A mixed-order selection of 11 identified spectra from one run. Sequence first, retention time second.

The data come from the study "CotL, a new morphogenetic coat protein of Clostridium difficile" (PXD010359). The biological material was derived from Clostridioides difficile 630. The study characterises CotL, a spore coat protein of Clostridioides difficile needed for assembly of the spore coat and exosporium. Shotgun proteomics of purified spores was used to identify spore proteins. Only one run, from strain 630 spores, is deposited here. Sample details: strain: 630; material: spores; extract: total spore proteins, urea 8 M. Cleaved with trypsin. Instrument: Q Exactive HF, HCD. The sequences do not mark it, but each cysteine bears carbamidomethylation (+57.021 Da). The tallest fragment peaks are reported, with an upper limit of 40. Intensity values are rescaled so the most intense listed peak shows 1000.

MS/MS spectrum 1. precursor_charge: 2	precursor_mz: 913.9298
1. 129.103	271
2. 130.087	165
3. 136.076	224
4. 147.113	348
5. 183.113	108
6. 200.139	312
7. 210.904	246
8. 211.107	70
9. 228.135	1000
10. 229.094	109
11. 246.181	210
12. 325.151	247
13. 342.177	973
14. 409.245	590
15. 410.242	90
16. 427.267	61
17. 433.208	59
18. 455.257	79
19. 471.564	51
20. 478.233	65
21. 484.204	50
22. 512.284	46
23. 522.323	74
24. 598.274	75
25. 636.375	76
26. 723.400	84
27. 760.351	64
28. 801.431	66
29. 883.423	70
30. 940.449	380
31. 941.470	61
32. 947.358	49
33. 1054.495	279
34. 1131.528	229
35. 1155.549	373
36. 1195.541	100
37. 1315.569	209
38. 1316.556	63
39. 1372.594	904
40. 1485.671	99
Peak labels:
ion	m/z
y1	147.113
y2	246.181
y3	409.245
y4	522.323
y5	636.375
y6	723.400
y7	883.423
y8	940.449
y9	1054.495
y10	1155.549
y11	1315.569
y12	1372.594
y13	1485.671
b2	228.135
b3	342.177
b4	455.257
b5	512.284
y1-H2O	129.103
y1-NH3	130.087
b2-NH3	211.107
b3-NH3	325.151
a2	200.139
a4	427.267
internal NN	229.094
immonium Y	136.076
Possible sequences:
1. LNNLGCTNGCSNIYVK - 0.99
RT (min): 46.1

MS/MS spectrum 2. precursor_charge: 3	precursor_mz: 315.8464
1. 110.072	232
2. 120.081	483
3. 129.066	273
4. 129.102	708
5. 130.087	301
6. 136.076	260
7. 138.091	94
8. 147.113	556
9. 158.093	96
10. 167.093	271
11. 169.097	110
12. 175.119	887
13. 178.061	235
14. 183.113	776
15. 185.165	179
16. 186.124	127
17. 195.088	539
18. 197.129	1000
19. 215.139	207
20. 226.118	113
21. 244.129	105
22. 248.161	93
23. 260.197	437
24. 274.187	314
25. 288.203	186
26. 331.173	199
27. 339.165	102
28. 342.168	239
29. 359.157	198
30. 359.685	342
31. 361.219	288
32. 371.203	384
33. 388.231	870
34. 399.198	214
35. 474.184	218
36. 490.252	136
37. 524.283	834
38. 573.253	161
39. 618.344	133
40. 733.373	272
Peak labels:
ion	m/z
y1	147.113
y2	260.197
y4	490.252
y5	618.344
y6	733.373
y1-H2O	129.102
y1-NH3	130.087
a2	185.165
Possible sequences:
1. IVDKDDIK - 0.99
RT (min): 17.9

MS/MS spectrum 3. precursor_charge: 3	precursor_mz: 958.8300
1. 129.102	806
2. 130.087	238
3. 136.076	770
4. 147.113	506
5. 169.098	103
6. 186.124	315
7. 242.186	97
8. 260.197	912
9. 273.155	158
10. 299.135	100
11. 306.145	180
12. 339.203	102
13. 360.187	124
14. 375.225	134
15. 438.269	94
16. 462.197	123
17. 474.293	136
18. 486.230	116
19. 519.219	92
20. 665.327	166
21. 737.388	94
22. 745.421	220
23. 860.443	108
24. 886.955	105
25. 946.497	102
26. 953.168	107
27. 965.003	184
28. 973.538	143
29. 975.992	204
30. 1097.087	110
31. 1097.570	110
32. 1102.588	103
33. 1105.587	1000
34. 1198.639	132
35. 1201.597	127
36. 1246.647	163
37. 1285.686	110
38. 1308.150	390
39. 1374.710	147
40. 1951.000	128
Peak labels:
ion	m/z
y1	147.113
y2	260.197
y3	375.225
y4	474.293
y6	745.421
y7	860.443
y8	973.538
y10	1246.647
y11	1374.710
y12++	737.388
y16++	886.955
y18++	965.003
y21++	1105.587
b3	306.145
b7	665.327
b10	946.497
b12	1102.588
b26++	1308.150
y1-H2O	129.102
y1-NH3	130.087
y2-H2O	242.186
b5-H2O	462.197
b6-H2O	519.219
prec-NH3+++	953.168
internal PA	169.098
internal GK	186.124
internal SGK	273.155
internal PALG	339.203
internal SSGK	360.187
internal PALGV	438.269
internal DRDV	486.230
immonium Y	136.076
Possible sequences:
1. AAYSSGKPALGVGAGNVQCIIDRDVDIK - 0.99
RT (min): 71.4

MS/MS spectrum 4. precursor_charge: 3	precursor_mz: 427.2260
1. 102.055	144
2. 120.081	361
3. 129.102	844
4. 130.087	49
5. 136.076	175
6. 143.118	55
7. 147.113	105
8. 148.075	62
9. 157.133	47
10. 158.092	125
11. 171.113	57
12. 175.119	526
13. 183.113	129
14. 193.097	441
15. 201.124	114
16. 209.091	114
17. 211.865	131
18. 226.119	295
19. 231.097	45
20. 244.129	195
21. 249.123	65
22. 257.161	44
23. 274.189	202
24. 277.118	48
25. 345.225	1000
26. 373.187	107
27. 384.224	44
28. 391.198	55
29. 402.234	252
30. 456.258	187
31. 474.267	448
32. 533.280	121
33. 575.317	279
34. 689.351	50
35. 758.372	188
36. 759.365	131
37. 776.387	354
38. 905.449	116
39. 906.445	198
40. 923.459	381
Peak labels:
ion	m/z
y1	175.119
y2	274.189
y3	345.225
y4	474.267
y5	575.317
y6	689.351
y7	776.387
y8	923.459
y1-NH3	158.092
y2-NH3	257.161
y4-H2O	456.258
y7-H2O	758.372
y7-NH3	759.365
y8-H2O	905.449
y8-NH3	906.445
b4-NH3++	244.129
a2	201.124
internal AV-CO	143.118
internal AV	171.113
internal TE	231.097
internal DKF	391.198
immonium E	102.055
immonium F	120.081
Possible sequences:
1. LDKFSNTEAVR - 0.99
RT (min): 26.2

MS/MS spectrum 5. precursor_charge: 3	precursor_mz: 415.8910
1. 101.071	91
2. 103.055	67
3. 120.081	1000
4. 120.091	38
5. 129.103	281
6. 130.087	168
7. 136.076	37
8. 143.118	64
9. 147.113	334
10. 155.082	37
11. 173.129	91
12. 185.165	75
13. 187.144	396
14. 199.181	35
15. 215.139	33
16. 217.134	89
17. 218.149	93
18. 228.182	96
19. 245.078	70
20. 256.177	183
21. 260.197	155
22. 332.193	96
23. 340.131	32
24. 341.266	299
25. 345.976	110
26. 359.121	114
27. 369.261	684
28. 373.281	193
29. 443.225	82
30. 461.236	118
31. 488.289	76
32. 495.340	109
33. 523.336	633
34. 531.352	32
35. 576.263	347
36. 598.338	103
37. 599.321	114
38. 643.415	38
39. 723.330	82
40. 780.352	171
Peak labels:
ion	m/z
y1	147.113
y2	218.149
y3	332.193
y4	461.236
y5	576.263
y6	723.330
y7	780.352
b2	256.177
b3	369.261
b5	523.336
y1-H2O	129.103
y1-NH3	130.087
y4-H2O	443.225
a2	228.182
a3	341.266
a5	495.340
internal PG	155.082
internal DE	245.078
internal DEN	359.121
immonium F	120.081
Possible sequences:
1. RVLPGFDENAK - 0.99
RT (min): 37.5

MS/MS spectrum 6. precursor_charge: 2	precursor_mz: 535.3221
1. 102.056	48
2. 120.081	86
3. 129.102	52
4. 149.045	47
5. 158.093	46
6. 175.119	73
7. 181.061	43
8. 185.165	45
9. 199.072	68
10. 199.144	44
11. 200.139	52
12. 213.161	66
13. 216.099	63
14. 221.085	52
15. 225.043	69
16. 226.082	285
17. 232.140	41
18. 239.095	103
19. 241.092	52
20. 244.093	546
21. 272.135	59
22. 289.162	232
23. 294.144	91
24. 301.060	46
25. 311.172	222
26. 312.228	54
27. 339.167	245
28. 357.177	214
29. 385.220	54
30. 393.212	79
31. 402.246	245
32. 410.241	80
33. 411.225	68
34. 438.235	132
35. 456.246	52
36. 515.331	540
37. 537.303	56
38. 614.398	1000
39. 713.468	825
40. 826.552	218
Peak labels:
ion	m/z
y1	175.119
y2	232.140
y3	289.162
y4	402.246
y5	515.331
y6	614.398
y7	713.468
y8	826.552
b2	244.093
b3	357.177
b4	456.246
y1-NH3	158.093
y3-NH3	272.135
y4-NH3	385.220
b2-H2O	226.082
b3-H2O	339.167
b4-H2O	438.235
b5-H2O	537.303
a1	102.056
a2	216.099
internal IV-CO	185.165
internal VV	199.144
internal IV	213.161
internal IVV	312.228
Possible sequences:
1. ENIVVLLGGR - 0.99
RT (min): 74.1

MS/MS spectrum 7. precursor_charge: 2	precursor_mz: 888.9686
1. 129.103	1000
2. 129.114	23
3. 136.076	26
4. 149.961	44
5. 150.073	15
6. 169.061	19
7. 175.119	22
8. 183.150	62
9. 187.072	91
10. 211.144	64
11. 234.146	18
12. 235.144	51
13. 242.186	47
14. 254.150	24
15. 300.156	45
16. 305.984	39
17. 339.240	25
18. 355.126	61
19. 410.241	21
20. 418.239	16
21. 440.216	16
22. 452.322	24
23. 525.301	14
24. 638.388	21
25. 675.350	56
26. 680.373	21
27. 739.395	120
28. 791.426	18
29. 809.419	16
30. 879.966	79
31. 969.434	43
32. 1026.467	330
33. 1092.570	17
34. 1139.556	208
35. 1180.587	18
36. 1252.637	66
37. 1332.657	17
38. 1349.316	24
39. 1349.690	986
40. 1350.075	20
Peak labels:
ion	m/z
y1	175.119
y4	418.239
y6	680.373
y7	809.419
y9	1026.467
y10	1139.556
y11	1252.637
y12	1349.690
y12++	675.350
y13++	739.395
b2	187.072
b3	300.156
b5	525.301
b6	638.388
y12-NH3	1332.657
b2-H2O	169.061
b4-H2O	410.241
prec-H2O++	879.966
internal PI-CO	183.150
internal PI	211.144
internal IK	242.186
internal IKP	339.240
internal IKPI	452.322
immonium R	129.114
immonium Y	136.076
Possible sequences:
1. EGIKPIIGCEVYTAAR - 0.99
RT (min): 59.5

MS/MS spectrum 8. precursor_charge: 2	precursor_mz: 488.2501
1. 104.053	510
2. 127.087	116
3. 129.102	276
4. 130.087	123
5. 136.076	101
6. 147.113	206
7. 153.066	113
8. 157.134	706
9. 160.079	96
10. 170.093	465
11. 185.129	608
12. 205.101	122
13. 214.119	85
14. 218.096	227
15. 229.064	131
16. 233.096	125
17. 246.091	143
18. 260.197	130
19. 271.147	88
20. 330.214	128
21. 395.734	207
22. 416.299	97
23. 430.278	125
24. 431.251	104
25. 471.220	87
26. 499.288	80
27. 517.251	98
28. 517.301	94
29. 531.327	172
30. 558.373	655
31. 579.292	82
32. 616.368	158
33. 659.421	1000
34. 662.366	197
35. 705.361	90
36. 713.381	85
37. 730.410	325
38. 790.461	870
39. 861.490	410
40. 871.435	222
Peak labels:
ion	m/z
y1	147.113
y2	260.197
y4	517.301
y5	616.368
y6	730.410
b2	246.091
y1-H2O	129.102
y1-NH3	130.087
y4-H2O	499.288
y6-NH3	713.381
b2-NH3	229.064
a2	218.096
internal NVEQ	471.220
immonium M	104.053
Possible sequences:
1. NMNVEQIK - 0.99
Probable co-eluting peptide: LAMTAAIRK, 2+, precursor 487.79. Ions: b2 185.129, y3 416.299, y5 558.373, y6 659.421, y7 790.461
RT (min): 30.7

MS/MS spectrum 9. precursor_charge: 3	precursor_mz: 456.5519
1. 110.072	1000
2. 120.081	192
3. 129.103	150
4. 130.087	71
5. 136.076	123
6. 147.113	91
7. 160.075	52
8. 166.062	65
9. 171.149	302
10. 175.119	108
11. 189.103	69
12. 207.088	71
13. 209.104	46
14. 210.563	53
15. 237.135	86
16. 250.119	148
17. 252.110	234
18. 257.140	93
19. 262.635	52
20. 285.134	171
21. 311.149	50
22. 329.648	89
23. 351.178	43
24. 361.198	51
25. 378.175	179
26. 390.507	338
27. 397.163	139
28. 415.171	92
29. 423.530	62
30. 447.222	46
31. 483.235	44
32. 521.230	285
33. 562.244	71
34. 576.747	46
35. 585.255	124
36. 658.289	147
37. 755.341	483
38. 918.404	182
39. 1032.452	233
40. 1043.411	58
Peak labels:
ion	m/z
y1	175.119
y2	361.198
y3	521.230
y4	658.289
y4++	329.648
y5	755.341
y5++	378.175
y6	918.404
y7	1032.452
y8++	585.255
y8+++	390.507
y9+++	423.530
y8-NH3++	576.747
a2	171.149
internal VH	237.135
internal HN	252.110
internal VHN	351.178
internal HNY	415.171
immonium H	110.072
immonium Y	136.076
Possible sequences:
1. VVHNYPHCWR - 0.99
RT (min): 22.0

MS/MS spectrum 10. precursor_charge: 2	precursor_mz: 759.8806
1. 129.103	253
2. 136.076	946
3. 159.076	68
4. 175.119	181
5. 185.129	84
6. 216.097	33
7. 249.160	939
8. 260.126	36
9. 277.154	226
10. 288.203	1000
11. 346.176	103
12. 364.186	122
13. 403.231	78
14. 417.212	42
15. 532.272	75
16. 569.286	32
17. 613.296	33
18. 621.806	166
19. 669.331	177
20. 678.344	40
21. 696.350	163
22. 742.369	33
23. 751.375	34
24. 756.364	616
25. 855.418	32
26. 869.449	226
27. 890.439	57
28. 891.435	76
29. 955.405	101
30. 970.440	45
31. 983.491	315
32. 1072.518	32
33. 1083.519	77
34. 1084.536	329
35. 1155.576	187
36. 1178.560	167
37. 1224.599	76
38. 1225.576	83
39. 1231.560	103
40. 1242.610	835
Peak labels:
ion	m/z
y1	175.119
y2	288.203
y3	403.231
y4	532.272
y5	669.331
y6	756.364
y7	869.449
y8	983.491
y9	1084.536
y10	1155.576
y11	1242.610
y11++	621.806
y12++	678.344
b2	277.154
b3	364.186
b11	1231.560
y10-H2O++	569.286
y11-H2O	1224.599
y11-NH3	1225.576
y11-NH3++	613.296
b3-H2O	346.176
b4-H2O	417.212
a2	249.160
prec-NH3++	751.375
internal SA	159.076
internal TN	216.097
internal SAT	260.126
immonium Y	136.076
Possible sequences:
1. YISATNISHEDLR - 0.99
RT (min): 40.2

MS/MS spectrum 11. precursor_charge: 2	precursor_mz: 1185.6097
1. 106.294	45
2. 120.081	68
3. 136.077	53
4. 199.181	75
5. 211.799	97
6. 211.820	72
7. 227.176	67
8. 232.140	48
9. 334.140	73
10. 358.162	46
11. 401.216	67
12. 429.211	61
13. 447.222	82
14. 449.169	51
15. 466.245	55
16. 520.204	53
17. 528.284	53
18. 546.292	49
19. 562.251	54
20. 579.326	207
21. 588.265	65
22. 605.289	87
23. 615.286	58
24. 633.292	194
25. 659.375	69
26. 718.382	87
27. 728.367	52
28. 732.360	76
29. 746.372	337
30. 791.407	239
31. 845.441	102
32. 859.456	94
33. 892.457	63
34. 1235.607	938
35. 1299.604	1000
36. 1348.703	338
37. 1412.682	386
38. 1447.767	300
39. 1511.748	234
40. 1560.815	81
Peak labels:
ion	m/z
y2	232.140
y4	466.245
y5	579.326
y7	791.407
y8	892.457
y11	1299.604
y12	1412.682
y13	1511.748
b2	227.176
b7	746.372
b8	859.456
y11-CH4SO	1235.607
y13-CH4SO	1447.767
b7-H2O	728.367
a2	199.181
a7	718.382
internal EGF	334.140
internal EGFI	447.222
internal DEGF	449.169
immonium F	120.081
immonium Y	136.077
Possible sequences:
1. ILADEGFIVLPYM(+15.99)TPDLYAGR - 0.99
RT (min): 97.5